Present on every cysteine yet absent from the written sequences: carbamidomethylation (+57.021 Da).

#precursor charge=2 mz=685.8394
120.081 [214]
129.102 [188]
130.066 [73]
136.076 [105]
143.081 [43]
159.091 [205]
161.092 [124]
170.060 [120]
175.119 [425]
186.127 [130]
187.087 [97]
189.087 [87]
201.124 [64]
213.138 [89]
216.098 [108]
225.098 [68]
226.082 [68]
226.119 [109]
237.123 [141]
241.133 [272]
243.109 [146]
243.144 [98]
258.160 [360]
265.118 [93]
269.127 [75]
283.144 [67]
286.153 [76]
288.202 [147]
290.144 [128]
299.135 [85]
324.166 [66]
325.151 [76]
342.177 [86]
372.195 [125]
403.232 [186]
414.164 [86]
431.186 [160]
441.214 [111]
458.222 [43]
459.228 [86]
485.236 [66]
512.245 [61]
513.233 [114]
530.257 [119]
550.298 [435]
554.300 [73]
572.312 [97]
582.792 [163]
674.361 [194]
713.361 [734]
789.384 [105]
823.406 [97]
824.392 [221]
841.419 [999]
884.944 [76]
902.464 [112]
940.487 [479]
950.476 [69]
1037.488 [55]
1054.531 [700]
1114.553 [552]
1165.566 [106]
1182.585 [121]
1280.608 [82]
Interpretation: TSQNVQYFLDR
P(correct): 99%
Modified residues: none | Backbone bonds with an ion: 9 of 10 | Species: Homo sapiens
Assigned peaks:
y6: 841.419
y5: 713.361
y8: 1054.531
y7: 940.487
y4: 550.298
y1: 175.119
y6-NH3: 824.392
F immonium: 120.081
y3: 403.232
y9-H2O++: 582.792
b4: 431.186
internal QN: 243.109
y2: 290.144
a2: 161.092
y9: 1182.585
b5: 530.257
b5-NH3: 513.233
internal SQ: 216.098
y9-NH3: 1165.566
Y immonium: 136.076
y6-H2O: 823.406
b2: 189.087
b4-NH3: 414.164
internal QNV: 342.177
b3-H2O: 299.135
b5-H2O: 512.245

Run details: The origin of the sample is Homo sapiens. Note that fragmentation was by HCD.